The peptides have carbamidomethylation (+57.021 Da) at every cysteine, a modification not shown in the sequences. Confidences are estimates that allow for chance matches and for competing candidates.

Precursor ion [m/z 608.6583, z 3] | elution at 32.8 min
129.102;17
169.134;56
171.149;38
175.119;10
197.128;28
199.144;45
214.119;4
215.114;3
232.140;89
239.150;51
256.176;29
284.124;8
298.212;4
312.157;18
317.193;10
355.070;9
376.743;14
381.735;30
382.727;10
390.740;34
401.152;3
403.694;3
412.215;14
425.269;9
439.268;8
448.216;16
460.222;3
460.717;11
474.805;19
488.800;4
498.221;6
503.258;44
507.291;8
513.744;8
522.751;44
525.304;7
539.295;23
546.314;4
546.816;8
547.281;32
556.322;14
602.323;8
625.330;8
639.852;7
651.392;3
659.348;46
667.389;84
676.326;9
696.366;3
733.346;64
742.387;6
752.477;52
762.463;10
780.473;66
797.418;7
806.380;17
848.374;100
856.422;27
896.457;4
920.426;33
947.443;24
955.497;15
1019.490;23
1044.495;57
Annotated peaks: {"y1": 175.119, "y2": 232.140, "y4": 448.216, "y5": 547.281, "y6": 676.326, "y7": 733.346, "y8": 848.374, "y9": 947.443, "y10": 1044.495, "y10++": 522.751, "b2": 256.176, "b5": 539.295, "b6": 667.389, "b7": 780.473, "b7++": 390.740, "b8++": 439.268, "b9++": 488.800, "b10++": 546.314, "y2-NH3": 215.114, "y10-H2O++": 513.744, "b2-NH3": 239.150, "b7-H2O": 762.463, "b7-H2O++": 381.735, "a7": 752.477, "int. PV-CO": 169.134, "int. PV": 197.128, "int. PGE": 284.124, "int. PVD": 312.157, "int. PGEK": 412.215, "int. PVDGE": 498.221, "int. PGEKI": 525.304}
Proposed peptide: VRPGEKIPVDGEVTDGR
How sure: 0.99
PTMs: none; Chemical formula: C77H130N24O27; Theoretical neutral mass: 1822.9537 Da; Precursor mass error: -0.4 ppm; Matched intensity: 67%; Cleavages seen: 12 of 16; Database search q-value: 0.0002; Organism: Mycobacterium tuberculosis; Order not shown by the fragments: V1-R2, P3-E5, T14-D15
Probable second peptide in the scan: VVVNM(ox)GVGEAAR (2+), giving b2 199.144, b3 298.212, y3 317.193, y5 503.258, y6 602.323, y7 659.348, y8 806.380, y9 920.426, y10 1019.490

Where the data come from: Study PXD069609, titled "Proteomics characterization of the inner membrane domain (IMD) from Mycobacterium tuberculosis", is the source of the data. The sample material stems from Mycobacterium tuberculosis TBR27. Experimental condition: material: inner membrane domain fraction; medium: Middlebrook 7H9 with OADC. For digestion, trypsin was used. Recorded on Q Exactive.